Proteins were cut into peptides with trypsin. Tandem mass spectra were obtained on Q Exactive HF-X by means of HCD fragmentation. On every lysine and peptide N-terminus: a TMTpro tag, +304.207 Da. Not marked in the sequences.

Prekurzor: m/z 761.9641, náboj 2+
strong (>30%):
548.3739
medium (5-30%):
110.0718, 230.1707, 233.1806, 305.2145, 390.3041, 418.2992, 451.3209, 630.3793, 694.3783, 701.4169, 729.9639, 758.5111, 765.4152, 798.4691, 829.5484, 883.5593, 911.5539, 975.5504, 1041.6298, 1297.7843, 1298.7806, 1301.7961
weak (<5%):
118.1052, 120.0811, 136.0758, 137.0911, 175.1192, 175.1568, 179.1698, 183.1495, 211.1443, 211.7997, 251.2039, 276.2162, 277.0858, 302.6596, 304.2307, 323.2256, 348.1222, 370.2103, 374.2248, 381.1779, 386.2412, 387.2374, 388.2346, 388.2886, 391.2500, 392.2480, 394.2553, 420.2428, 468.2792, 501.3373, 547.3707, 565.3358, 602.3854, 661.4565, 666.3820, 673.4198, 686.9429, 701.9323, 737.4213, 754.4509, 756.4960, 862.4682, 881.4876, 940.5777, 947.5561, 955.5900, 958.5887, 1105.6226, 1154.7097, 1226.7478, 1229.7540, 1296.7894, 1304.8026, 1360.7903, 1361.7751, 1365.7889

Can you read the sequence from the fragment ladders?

A precursor at m/z 761.9641 with charge 2+ means a neutral mass of 1521.914 Da.

The y-ion series, read from the C-terminus, with a start of 19.018 (water plus a proton):
y1 451.3209: +432.3031 = K(+304.21)
y2 548.3739: +97.0530 = P
y3 661.4565: +113.0826 = L/I
y4 758.5111: +97.0546 = P
y5 829.5484: +71.0373 = A
y6 958.5887: +129.0403 = E
y7 1105.6226: +147.0339 = M(+15.99)
Last y -> MH+ (whole peptide): 417.30 = L/I with the terminal +304.21

b fragments, read from the N-terminus, starting with one proton (1.007):
b1 418.2992: +417.2919 = L/I with the terminal +304.21
b2 565.3358: +147.0366 = M(+15.99)
b3 694.3783: +129.0425 = E
b4 765.4152: +71.0369 = A
b5 862.4682: +97.0530 = P
b6 975.5504: +113.0822 = L/I
How far from the last b ion to MH+ minus water? 529.36 = tentatively K(+304.21) + P, order unknown

Match: IM[Oxidation]EAPIPK, calculated mass 1521.909 Da. Telling L from I takes more than these masses.

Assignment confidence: confident
Peak identities:
m/z 548.37: y2
m/z 418.30: b1
m/z 729.96: prec-CH4SO++
m/z 390.30: a1
m/z 758.51: y4
m/z 701.42: b4-CH4SO
m/z 911.55: b6-CH4SO
m/z 765.42: b4
m/z 630.38: b3-CH4SO
m/z 305.21: tag ion
m/z 694.38: b3
m/z 975.55: b6
m/z 1041.63: y7-CH4SO
m/z 451.32: y1
m/z 829.55: y5
m/z 798.47: b5-CH4SO
m/z 737.42: a4
m/z 501.34: b2-CH4SO
m/z 565.34: b2
m/z 862.47: b5
m/z 947.56: a6
m/z 183.15: internal PI-CO
m/z 661.46: y3
m/z 940.58: y6-H2O
m/z 666.38: a3
m/z 348.12: internal M[Oxidation]EA
m/z 958.59: y6
m/z 1105.62: y7
m/z 277.09: internal M[Oxidation]E
m/z 211.14: internal PI